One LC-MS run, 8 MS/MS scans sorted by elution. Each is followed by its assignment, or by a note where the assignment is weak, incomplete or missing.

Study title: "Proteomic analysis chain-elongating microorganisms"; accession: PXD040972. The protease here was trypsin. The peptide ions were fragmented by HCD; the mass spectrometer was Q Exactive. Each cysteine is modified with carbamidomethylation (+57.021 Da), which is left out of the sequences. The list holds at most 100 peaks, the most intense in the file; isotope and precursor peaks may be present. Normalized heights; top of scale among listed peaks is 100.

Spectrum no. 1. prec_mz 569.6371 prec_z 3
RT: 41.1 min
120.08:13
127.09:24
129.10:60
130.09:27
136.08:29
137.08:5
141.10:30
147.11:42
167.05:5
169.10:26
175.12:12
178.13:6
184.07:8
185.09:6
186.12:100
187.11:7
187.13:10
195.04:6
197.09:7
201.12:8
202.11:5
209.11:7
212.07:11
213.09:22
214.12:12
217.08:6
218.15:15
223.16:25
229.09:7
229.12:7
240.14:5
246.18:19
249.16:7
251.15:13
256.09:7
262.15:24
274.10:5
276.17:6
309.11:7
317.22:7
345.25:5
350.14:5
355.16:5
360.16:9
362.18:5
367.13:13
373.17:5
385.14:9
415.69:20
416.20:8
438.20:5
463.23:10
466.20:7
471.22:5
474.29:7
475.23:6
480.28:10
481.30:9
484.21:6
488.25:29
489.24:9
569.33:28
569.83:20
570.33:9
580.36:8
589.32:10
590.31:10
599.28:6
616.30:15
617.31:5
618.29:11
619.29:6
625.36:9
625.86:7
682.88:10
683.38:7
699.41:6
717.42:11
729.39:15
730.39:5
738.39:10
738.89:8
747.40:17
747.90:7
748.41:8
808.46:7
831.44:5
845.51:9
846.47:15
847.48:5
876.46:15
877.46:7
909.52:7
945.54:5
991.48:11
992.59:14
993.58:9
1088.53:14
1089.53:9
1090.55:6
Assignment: NVEN(deam)GTVFKKDEVVK
How sure: 0.98
Lower-ranked matches: none found
Mods: deamidation on N4
Error: +0.5 ppm
Bonds covered: 10 of 14
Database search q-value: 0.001
Observed mass: 1705.889 Da
Labelled peaks: 147.11 = y1, 246.18 = y2, 345.25 = y3, 474.29 = y4, 589.32 = y5, 717.42 = y6, 845.51 = y7, 625.36 = y11++, 682.88 = y12++, 747.40 = y13++, 214.12 = b2, 617.31 = b11++, 129.10 = y1-H2O, 130.09 = y1-NH3, 699.41 = y6-H2O, 738.39 = y13-H2O++, 197.09 = b2-NH3, 186.12 = a2, 256.09 = internal N(deam)GT-H2O, 274.10 = internal N(deam)GT, 355.16 = internal KDE-H2O, 373.17 = internal KDE, 120.08 = imm. F, 187.13 = a2 isotope, 625.86 = y11++ isotope, 683.38 = y12++ isotope, 738.89 = y13-H2O++ isotope, 747.90 = y13++ isotope

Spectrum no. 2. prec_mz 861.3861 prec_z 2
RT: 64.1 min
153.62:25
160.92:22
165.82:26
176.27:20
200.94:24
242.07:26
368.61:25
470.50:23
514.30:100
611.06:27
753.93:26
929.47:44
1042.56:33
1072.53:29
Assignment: NTCDMGIATQDPELR as its M+1 isotope
How sure: 0.60
Lower-ranked matches: other [0.40]
Observed mass: 1720.758 Da (M+1 peak)
Labelled peaks: 514.30 = y4, 929.47 = y8, 1042.56 = y9

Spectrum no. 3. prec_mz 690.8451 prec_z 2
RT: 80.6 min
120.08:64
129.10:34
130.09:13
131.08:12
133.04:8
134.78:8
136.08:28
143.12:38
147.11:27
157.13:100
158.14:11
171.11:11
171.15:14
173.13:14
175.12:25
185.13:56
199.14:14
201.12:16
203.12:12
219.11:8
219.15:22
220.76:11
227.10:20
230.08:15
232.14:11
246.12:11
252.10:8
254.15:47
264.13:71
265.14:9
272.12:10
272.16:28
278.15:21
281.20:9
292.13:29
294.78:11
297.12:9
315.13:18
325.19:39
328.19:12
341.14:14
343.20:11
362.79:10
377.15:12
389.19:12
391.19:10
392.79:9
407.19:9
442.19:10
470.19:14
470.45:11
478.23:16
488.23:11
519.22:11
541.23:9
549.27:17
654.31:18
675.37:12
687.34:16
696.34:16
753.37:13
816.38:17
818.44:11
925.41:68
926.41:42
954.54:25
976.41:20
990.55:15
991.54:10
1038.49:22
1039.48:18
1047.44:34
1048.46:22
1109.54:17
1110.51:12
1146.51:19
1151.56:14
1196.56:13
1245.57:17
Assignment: ALSAINN(deam)FAAEMK
How sure: 0.55
Lower-ranked matches: ALSAIN(deam)NFAAEMK [0.40]
Same sequence; the site is what is uncertain.
Observed mass: 1379.676 Da
Labelled peaks (best match): 147.11 = y1, 278.15 = y2, 407.19 = y3, 478.23 = y4, 549.27 = y5, 696.34 = y6, 925.41 = y8, 1038.49 = y9, 1196.56 = y11, 185.13 = b2, 272.16 = b3, 343.20 = b4, 129.10 = y1-H2O, 130.09 = y1-NH3, 389.19 = y3-H2O, 254.15 = b3-H2O, 325.19 = b4-H2O, 157.13 = a2, 272.12 = internal AAE, 377.15 = internal NN(deam)F, 120.08 = imm. F, 158.14 = a2 isotope, 926.41 = y8 isotope

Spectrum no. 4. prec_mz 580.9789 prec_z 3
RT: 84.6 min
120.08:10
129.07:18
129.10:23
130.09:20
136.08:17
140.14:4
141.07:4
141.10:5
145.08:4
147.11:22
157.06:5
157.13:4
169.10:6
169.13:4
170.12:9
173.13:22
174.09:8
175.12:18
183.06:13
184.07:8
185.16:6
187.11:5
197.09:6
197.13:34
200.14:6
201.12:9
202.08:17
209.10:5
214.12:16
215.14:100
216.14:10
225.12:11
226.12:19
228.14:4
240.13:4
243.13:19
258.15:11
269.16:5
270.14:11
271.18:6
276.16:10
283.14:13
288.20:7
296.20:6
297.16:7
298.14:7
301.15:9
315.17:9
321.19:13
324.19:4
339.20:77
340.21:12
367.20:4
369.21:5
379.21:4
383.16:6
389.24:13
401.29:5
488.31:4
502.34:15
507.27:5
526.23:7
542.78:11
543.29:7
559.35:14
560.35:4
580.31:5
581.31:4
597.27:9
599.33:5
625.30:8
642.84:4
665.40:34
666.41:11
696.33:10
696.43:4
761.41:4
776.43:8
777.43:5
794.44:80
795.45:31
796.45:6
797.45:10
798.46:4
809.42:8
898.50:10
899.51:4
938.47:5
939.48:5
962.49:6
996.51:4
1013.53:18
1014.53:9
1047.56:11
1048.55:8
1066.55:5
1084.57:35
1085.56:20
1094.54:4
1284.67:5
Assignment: EIVNSIADTTHAVLEK as its M+1 isotope
How sure: 0.99
Lower-ranked matches: none found
Mods: none
Bonds covered: 12 of 15
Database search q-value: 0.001
Observed mass: 1739.915 Da (M+1 peak)
Labelled peaks: 147.11 = y1, 276.16 = y2, 389.24 = y3, 488.31 = y4, 559.35 = y5, 797.45 = y7, 898.50 = y8, 1013.53 = y9, 507.27 = y9++, 1084.57 = y10, 542.78 = y10++, 599.33 = y11++, 1284.67 = y12, 642.84 = y12++, 243.13 = b2, 129.10 = y1-H2O, 130.09 = y1-NH3, 258.15 = y2-H2O, 996.51 = y9-NH3, 1066.55 = y10-H2O, 225.12 = b2-H2O, 324.19 = b3-H2O, 215.14 = a2, 283.14 = internal VNS-H2O, 297.16 = internal NSI-H2O, 301.15 = internal VNS, 315.17 = internal NSI, 216.14 = a2 isotope, 543.29 = y10++ isotope, 560.35 = y5 isotope, 798.46 = y7 isotope, 899.51 = y8 isotope, 1014.53 = y9 isotope, 1085.56 = y10 isotope

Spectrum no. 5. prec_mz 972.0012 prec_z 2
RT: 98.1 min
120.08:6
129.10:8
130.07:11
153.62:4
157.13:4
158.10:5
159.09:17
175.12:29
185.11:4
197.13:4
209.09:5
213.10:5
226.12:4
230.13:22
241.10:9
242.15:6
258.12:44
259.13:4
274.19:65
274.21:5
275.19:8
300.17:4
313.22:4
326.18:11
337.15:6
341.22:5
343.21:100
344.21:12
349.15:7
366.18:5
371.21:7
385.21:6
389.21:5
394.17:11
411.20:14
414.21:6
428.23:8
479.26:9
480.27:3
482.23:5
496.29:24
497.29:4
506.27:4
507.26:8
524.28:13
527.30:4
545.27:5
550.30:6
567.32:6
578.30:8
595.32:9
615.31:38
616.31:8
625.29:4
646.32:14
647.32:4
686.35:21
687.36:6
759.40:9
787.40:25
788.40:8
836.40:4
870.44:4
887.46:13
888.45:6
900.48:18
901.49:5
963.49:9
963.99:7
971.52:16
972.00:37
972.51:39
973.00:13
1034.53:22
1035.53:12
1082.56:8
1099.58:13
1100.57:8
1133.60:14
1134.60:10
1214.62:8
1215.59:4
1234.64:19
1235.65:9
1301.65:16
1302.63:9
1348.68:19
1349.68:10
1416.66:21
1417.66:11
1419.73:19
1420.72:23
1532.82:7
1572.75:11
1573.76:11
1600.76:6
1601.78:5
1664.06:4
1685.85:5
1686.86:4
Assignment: KN(-nh3)GQIANTVFQITSDPAR
How sure: 0.60
Lower-ranked matches: KNGQ(-nh3)IANTVFQITSDPAR [0.05]; other [0.35]
Same sequence; the site is what is uncertain.
Observed mass: 1941.988 Da
Labelled peaks (best match): 175.12 = y1, 343.21 = y3, 545.27 = y5, 646.32 = y6, 759.40 = y7, 887.46 = y8, 1034.53 = y9, 1133.60 = y10, 1234.64 = y11, 1348.68 = y12, 1419.73 = y13, 1532.82 = y14, 226.12 = b2, 411.20 = b4, 524.28 = b5, 595.32 = b6, 326.18 = y3-NH3, 870.44 = y8-NH3, 209.09 = b2-NH3, 394.17 = b4-NH3, 506.27 = b5-H2O, 507.26 = b5-NH3, 578.30 = b6-NH3, 496.29 = a5, 567.32 = a6, 963.49 = prec-NH3++, 972.00 = prec++, 120.08 = imm. F, 344.21 = y3 isotope, 497.29 = a5 isotope, 647.32 = y6 isotope, 963.99 = prec-NH3++ isotope, 972.51 = prec++ isotope, 1035.53 = y9 isotope, 1134.60 = y10 isotope, 1235.65 = y11 isotope, 1349.68 = y12 isotope

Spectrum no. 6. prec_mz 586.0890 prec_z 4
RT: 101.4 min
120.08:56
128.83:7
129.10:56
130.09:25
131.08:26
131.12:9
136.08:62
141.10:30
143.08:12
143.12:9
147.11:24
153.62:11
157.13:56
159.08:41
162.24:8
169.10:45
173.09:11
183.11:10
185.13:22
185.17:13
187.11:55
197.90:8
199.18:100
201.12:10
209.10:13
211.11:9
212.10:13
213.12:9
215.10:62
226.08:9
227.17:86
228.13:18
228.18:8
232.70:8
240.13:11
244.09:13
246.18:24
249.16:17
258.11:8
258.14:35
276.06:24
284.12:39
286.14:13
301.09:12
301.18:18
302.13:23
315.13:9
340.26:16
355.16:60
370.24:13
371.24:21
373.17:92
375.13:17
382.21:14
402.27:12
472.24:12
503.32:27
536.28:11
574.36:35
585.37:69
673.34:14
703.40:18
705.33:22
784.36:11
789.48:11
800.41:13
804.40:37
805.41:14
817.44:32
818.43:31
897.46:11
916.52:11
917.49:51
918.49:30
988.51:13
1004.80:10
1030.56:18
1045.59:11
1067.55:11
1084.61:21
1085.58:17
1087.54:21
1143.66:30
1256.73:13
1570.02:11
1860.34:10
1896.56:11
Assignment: LLLPNVHEQVIPAVNEATGVVK as its M+1 isotope
How sure: 0.95
Lower-ranked matches: LLLPNVHEQVIPAVN(deam)EATGVVK [0.05]
A deamidated peptide is hard to tell from a heavier isotope of the unmodified one.
Mods: none
Bonds covered: 12 of 21
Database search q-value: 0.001
Observed mass: 2340.327 Da (M+1 peak)
Labelled peaks (best match): 147.11 = y1, 246.18 = y2, 402.27 = y4, 503.32 = y5, 574.36 = y6, 703.40 = y7, 817.44 = y8, 1084.61 = y11, 227.17 = b2, 340.26 = b3, 916.52 = b8, 1143.66 = b10, 1256.73 = b11, 129.10 = y1-H2O, 130.09 = y1-NH3, 800.41 = y8-NH3, 199.18 = a2, 240.13 = internal TGV-H2O, 258.14 = internal TGV, 284.12 = internal EAT-H2O, 302.13 = internal EAT, 315.13 = internal NEA, 382.21 = internal PAVN, 705.33 = internal PNVHEQ, 228.18 = b2 isotope

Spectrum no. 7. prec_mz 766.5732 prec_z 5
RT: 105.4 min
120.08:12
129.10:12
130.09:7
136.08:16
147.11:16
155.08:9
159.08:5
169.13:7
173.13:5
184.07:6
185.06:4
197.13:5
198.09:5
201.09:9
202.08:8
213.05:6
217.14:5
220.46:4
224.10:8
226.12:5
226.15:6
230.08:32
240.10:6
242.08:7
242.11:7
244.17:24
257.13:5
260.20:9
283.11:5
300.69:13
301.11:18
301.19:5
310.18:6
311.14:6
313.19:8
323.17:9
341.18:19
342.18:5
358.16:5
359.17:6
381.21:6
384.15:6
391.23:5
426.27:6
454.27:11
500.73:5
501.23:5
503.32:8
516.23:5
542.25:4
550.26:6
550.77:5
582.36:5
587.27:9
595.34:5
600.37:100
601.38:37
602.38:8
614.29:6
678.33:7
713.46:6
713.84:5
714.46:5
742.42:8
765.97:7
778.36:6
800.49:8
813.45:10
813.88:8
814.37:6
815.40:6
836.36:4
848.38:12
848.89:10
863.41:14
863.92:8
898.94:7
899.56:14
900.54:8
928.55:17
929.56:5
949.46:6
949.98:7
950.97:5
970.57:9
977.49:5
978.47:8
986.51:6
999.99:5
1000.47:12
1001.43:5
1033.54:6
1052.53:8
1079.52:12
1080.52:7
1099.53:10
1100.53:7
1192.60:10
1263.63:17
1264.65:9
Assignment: DKHAFEGGSAVQQAEAVMADEDNEKEIGASIPGSVIK as its M+1 isotope
How sure: 0.85
Lower-ranked matches: other [0.15]
Mods: none
Bonds covered: 16 of 36
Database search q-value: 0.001
Observed mass: 3827.830 Da (M+1 peak)
Labelled peaks: 147.11 = y1, 260.20 = y2, 503.32 = y5, 600.37 = y6, 300.69 = y6++, 713.46 = y7, 800.49 = y8, 928.55 = y10, 986.51 = y19++, 500.73 = b10++, 1099.53 = b11, 550.26 = b11++, 614.29 = b12++, 678.33 = b13++, 713.84 = b14++, 778.36 = b15++, 813.88 = b16++, 863.41 = b17++, 129.10 = y1-H2O, 130.09 = y1-NH3, 582.36 = y6-H2O, 977.49 = y19-H2O++, 1192.60 = y23-H2O++, 226.12 = b2-H2O, 184.07 = internal GGS-H2O, 202.08 = internal GGS, 224.10 = internal PGS-H2O, 242.11 = internal PGS, 341.18 = internal PGSV, 454.27 = internal PGSVI, 501.23 = internal NEKE, 120.08 = imm. F, 301.19 = y6++ isotope, 342.18 = internal PGSV isotope, 550.77 = b11++ isotope, 601.38 = y6 isotope, 602.38 = y6 2nd isotope, 863.92 = b17++ isotope, 1100.53 = b11 isotope

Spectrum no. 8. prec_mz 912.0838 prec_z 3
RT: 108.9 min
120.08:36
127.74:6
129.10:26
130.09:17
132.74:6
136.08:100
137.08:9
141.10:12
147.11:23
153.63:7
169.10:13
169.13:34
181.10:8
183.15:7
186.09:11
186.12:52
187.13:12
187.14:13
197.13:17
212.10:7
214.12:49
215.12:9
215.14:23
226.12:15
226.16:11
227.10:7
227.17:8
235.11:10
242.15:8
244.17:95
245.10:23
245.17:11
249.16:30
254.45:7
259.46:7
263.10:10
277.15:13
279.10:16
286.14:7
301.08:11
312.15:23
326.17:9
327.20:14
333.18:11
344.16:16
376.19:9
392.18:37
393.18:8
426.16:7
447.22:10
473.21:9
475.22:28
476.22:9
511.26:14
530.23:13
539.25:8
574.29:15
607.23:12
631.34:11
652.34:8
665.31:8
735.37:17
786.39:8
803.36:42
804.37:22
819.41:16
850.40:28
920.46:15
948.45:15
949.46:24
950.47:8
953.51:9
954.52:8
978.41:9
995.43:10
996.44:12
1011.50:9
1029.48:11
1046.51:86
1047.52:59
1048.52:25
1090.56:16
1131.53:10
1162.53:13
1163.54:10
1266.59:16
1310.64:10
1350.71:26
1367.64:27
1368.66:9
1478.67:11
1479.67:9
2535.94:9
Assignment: LYDFINDNPM(ox)VEGYPVDYVNDPK as its M+1 isotope
How sure: 0.85
Lower-ranked matches: LYDFINDN(deam)PM(ox)VEGYPVDYVNDPK [0.05]
A deamidated peptide is hard to tell from a heavier isotope of the unmodified one.
Mods: oxidation on M10
Bonds covered: 12 of 22
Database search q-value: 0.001
Observed mass: 2733.230 Da (M+1 peak)
Labelled peaks (best match): 147.11 = y1, 244.17 = y2, 735.37 = y6, 850.40 = y7, 949.46 = y8, 1046.51 = y9, 1266.59 = y11, 277.15 = b2, 392.18 = b3, 539.25 = b4, 652.34 = b5, 995.43 = b8, 129.10 = y1-H2O, 130.09 = y1-NH3, 226.16 = y2-H2O, 1029.48 = y9-NH3, 1162.53 = y20-H2O++, 978.41 = b8-NH3, 249.16 = a2, 511.26 = a4, 286.14 = internal VEG, 312.15 = internal PVD, 344.16 = internal PM(ox)V, 376.19 = internal DFI, 426.16 = internal YDF, 530.23 = internal PM(ox)VEG, 574.29 = internal PVDYV, 120.08 = imm. F, 136.08 = imm. Y, 137.08 = imm. Y isotope, 245.17 = y2 isotope, 393.18 = b3 isotope, 996.44 = b8 isotope, 1047.52 = y9 isotope, 1048.52 = y9 2nd isotope